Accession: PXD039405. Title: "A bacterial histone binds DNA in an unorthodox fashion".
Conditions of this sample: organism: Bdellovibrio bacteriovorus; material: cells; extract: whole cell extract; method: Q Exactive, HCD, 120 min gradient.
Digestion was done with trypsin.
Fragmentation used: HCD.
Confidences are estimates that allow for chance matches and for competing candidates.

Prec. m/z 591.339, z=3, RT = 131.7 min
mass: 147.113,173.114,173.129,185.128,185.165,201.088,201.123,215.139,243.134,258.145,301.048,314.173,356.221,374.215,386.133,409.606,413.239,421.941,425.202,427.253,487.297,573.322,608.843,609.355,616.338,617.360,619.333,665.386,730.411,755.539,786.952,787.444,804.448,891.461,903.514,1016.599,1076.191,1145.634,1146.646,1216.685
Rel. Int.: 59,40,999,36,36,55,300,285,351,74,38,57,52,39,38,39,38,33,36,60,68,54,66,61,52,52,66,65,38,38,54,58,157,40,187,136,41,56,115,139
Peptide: TVLEIAELVK[Carbamidomethyl]TLEEK
Confidence: favoured, 75%
Also possible: nothing close
Precursor neutral mass: 1770.995 Da
Interpreted peaks:
| m/z | ion |
|---|---|
| 147.113 | y(1) |
| 173.129 | a(2) |
| 185.128 | internal-IA |
| 201.088 | internal-AE |
| 201.123 | b(2) |
| 215.139 | internal-TL |
| 243.134 | internal-LE |
| 258.145 | y(2)-H2O |
| 314.173 | internal-EIA |
| 413.239 | internal-AELV |
| 427.253 | internal-LEIA |
| 573.322 | y(9)^2 |
| 608.843 | y(10)^2 |
| 609.355 | b(6)-H2O |
| 619.333 | y(5) |
| 665.386 | y(11)^2 |
| 804.448 | y(6) |
| 903.514 | y(7) |
| 1016.599 | y(8) |
| 1145.634 | y(9) |
| 1216.685 | y(10) |